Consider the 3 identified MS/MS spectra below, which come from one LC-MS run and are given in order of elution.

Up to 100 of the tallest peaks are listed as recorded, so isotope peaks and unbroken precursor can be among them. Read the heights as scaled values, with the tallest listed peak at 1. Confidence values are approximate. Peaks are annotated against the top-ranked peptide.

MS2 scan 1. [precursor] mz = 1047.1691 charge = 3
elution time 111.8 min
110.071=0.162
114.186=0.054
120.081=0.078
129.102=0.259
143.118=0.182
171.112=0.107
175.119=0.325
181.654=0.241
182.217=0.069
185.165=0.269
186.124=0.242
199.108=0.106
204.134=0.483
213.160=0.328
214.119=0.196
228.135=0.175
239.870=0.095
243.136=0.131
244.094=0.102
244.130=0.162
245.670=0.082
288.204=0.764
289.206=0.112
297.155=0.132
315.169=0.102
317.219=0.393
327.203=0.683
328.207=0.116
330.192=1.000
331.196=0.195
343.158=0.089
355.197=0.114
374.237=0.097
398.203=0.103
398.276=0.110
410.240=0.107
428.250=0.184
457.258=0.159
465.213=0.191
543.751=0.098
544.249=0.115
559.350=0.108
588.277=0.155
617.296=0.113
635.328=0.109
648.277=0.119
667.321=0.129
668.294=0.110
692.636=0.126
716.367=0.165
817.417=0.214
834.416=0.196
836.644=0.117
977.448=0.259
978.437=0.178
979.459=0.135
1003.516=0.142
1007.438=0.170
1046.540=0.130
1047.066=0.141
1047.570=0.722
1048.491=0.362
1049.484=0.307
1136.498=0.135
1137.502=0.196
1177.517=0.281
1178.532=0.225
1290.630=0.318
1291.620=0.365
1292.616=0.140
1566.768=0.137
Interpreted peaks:
y2	288.20
y1	175.12
y11	1290.63
y10	1177.52
y8	977.45
y7	817.42
internal AAA	214.12
a2	143.12
y6	716.37
y2 isotope	289.21
b2	171.11
Best match: GLQSGC[+57.0215]TLESAAASSAAVSVLEAC[+57.0215]TNQADLR selected as M+2
Certainty: 90%
Other candidates: none close
Elemental formula: C126H213N39O50S2; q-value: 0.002; Taxon: Mycobacterium tuberculosis

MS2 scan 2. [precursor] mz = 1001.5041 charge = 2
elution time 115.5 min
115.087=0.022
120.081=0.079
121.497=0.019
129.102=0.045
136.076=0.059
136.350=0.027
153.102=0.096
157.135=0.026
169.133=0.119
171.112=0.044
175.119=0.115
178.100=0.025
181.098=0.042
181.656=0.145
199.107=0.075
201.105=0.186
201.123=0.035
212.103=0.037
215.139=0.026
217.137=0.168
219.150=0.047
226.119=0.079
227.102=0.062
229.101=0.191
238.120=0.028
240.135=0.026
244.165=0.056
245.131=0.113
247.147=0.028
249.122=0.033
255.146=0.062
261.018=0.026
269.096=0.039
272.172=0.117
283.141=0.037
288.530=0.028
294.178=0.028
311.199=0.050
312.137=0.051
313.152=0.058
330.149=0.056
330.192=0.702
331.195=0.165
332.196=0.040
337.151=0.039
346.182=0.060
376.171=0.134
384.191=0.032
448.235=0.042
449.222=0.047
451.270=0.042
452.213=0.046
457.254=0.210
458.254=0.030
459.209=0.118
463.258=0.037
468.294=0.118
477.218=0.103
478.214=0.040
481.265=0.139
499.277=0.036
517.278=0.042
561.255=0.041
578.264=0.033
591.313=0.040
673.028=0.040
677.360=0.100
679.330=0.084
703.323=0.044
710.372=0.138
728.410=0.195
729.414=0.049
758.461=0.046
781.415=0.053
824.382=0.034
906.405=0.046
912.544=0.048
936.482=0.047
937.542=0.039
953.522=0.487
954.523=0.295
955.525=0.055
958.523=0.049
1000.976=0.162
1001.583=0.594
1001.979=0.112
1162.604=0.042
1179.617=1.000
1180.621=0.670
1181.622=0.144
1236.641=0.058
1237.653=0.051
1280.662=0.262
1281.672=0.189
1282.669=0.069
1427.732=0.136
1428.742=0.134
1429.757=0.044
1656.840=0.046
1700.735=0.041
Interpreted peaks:
y10	1179.62
y10 isotope	1180.62
y8	953.52
y8 isotope	954.52
y11	1280.66
y6	728.41
internal PM	229.10
y11 isotope	1281.67
internal PM-28	201.11
a2	217.14
y10 2nd isotope	1181.62
y12	1427.73
internal PMF	376.17
y12 isotope	1428.74
y4	468.29
y2	272.17
y1	175.12
b2	245.13
internal TPMF	477.22
F immonium	120.08
internal PQ	226.12
internal TP	199.11
y11 2nd isotope	1282.67
y2-17	255.15
internal PE	227.10
b3	346.18
Y immonium	136.08
internal MTP	330.15
y8 2nd isotope	955.53
internal MTP-18	312.14
y6 isotope	729.41
internal PEPQ	452.21
y12 2nd isotope	1429.76
internal TP-28	171.11
internal TP-18	181.10
y4-17	451.27
internal FT	249.12
Best match: IMTPMFTPEPQPYPVPR selected as M+1
Certainty: 99%
Other candidates: none close
Elemental formula: C93H141N21O24S2; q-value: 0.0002; Taxon: Mycobacterium tuberculosis

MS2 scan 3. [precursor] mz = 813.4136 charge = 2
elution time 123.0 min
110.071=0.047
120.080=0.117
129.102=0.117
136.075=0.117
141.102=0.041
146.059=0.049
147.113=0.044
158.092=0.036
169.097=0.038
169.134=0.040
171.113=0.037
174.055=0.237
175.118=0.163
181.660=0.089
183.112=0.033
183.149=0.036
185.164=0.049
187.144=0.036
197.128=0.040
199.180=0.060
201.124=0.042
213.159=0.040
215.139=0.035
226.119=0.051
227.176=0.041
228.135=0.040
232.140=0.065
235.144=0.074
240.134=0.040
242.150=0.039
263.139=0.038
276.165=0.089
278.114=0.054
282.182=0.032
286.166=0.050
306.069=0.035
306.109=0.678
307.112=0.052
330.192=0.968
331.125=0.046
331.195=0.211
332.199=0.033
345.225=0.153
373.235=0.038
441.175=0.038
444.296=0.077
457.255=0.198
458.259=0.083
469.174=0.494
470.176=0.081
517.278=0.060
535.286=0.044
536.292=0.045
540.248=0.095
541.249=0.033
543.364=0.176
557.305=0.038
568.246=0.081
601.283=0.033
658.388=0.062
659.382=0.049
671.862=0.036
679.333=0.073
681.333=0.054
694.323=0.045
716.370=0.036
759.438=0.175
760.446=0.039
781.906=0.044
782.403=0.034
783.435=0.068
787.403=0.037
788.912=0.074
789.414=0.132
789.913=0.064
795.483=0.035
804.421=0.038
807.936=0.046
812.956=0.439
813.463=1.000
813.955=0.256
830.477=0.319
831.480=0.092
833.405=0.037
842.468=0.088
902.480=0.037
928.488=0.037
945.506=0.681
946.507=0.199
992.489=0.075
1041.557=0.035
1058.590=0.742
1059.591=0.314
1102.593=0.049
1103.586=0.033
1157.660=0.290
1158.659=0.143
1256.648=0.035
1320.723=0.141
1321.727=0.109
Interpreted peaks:
y10	1058.59
y9	945.51
b2	306.11
b3	469.17
y8	830.48
y10 isotope	1059.59
y11	1157.66
y9 isotope	946.51
y5	543.36
y7	759.44
y1	175.12
y3	345.23
y11 isotope	1158.66
y12	1320.72
Y immonium	136.08
y12 isotope	1321.73
a4	540.25
y8 isotope	831.48
b3 isotope	470.18
b4	568.25
y4	444.30
internal YV-28	235.14
y2	232.14
y6	658.39
a2	278.11
b5	681.33
b2 isotope	307.11
internal VI-28	185.16
internal VI	213.16
y7 isotope	760.45
a3	441.18
precursor-18^2+	804.42
internal YV	263.14
internal LG	171.11
y9-17	928.49
y1-17	158.09
y10-17	1041.56
a4 isotope	541.25
Best match: SW[+31.9898]YVIDATDVVLGR
Certainty: 90%
Other candidates: none close
Elemental formula: C73H112N18O24; Mass error: +1.8 ppm; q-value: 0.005; Taxon: Mycobacterium tuberculosis

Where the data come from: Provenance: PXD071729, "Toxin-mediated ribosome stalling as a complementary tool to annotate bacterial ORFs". Sample origin: Mycobacterium tuberculosis H37Rv. The peptides result from digestion with trypsin. Note that the instrument was Orbitrap Eclipse.